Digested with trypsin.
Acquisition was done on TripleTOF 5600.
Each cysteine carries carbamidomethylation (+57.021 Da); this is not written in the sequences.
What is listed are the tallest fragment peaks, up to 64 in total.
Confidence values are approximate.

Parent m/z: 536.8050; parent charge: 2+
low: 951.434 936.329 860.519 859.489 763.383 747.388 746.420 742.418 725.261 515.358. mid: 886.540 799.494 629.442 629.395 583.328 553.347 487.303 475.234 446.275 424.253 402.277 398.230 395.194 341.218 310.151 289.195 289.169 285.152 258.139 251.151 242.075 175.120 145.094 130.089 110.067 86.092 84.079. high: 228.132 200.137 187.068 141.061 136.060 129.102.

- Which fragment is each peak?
  y4 (402.277); y5 +I (515.358); y6 +N (629.395); y8 +GL (799.494); y9 +S (886.540); b2 +AD (187.068); y1-18 (129.102); y1-17 (130.089)

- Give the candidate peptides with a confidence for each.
  ADSGLNIIAAK (very strong)

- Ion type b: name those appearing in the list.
  b2.

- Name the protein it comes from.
  Succinate--CoA ligase [ADP-forming] subunit beta (sucC, A6T6F6), residues 362 to 372.

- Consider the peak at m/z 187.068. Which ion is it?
  Assignment for m/z 187.068: b2, i.e. the first 2 residues (AD), charge 1+.